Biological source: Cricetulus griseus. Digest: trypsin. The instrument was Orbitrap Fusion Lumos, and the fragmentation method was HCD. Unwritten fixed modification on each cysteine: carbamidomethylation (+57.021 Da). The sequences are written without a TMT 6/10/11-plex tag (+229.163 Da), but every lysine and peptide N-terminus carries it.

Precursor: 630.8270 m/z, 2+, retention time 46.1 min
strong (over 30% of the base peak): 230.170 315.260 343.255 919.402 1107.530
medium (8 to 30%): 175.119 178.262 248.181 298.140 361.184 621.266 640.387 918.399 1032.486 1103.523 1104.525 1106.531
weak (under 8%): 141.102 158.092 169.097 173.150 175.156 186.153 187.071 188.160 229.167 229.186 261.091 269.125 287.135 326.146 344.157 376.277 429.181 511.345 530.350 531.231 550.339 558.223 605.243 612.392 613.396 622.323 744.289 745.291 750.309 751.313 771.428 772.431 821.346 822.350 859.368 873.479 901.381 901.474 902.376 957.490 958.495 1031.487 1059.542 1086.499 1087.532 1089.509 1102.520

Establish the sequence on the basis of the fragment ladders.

The precursor at m/z 630.8270, charge 2+, has a neutral mass of 1259.639 Da.

y ladder (C-terminus first), start = water + proton (19.018):
y1 175.119: +156.101 = R
y(n) 361.184: +186.065 = a mass that would fit W, or A + D, or E + G
y(n) 621.266: +260.082 = a mass that would fit E + M
y(n) 750.309: +129.043 = E
y(n) 821.346: +71.037 = A
y(n) 918.399: +97.053 = P
Beyond the last y ion, up to the whole peptide (MH+): 342.25 = L/I with the terminal +229.16

The b series is read from the N-terminus and starts from a proton (1.007):
b1 343.255: +342.248 = L/I with the terminal +229.16
b3 511.345: +168.090 = a mass that would fit A + P
b4 640.387: +129.042 = E
b5 771.428: +131.041 = M
b(n) 957.490: +186.062 = a mass that would fit W, or A + D, or E + G
How far from the last b ion to MH+ minus water? 285.15 = a mass that would fit E + R, or V + W

Given the precursor mass, the b ion at 771.428 and the y ion at 361.184 break bonds that are 129.04 apart: E
Given the precursor mass, the b ion at 957.490 and the y ion at 361.184 break bonds that are 57.02 apart: G
Given the precursor mass, the b ion at 957.490 and the y ion at 175.119 break bonds that are 129.04 apart: E

The matching sequence is LPAEMEGER, which has a calculated mass of 1259.638 Da. Note that the steps do not separate L from I.

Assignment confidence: 99%
Marked peaks:
175.12 → y1
361.18 → y3
621.27 → y5
750.31 → y6
821.35 → y7
918.40 → y8
343.26 → b1
511.35 → b3
640.39 → b4
771.43 → b5
957.49 → b7
158.09 → y1-NH3
287.14 → y2-NH3
344.16 → y3-NH3
901.38 → y8-NH3
315.26 → a1
612.39 → a4
298.14 → int(PAE)
429.18 → int(PAEM)
558.22 → int(PAEME)
230.17 → cleaved tag